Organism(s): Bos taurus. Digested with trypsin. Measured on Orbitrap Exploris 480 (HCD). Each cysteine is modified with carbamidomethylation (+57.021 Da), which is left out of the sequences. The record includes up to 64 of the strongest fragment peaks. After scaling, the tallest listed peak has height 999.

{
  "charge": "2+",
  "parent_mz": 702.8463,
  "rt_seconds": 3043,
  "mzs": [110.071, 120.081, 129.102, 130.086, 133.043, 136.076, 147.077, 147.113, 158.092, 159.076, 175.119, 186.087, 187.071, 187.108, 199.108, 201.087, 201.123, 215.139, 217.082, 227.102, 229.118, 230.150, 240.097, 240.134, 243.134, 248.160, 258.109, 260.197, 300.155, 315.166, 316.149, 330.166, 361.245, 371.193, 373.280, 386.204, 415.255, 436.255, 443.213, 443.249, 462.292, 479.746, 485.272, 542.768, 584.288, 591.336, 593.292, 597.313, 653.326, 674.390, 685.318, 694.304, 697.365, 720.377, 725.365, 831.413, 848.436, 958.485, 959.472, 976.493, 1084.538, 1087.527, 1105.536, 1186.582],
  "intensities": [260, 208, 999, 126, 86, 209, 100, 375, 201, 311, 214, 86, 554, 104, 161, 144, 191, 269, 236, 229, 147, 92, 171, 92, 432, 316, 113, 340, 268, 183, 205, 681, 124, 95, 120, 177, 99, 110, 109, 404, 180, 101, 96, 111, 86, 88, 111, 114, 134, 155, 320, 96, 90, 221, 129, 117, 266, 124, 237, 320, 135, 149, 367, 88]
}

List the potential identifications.
DALEQQEETITK (0.99)

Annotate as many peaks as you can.
129.102: y1-H2O
187.071: b2
147.113: y1
1105.536: y9
685.318: b6
976.493: y8
248.160: y2
159.076: a2
300.155: b3
848.436: y7
959.472: y8-NH3
720.377: y6
462.292: y4
1087.527: y9-H2O
130.086: y1-NH3
361.245: y3
958.485: y8-H2O
831.413: y7-NH3
479.746: y8-H2O++
371.193: int(LEQ)
230.150: y2-H2O
591.336: y5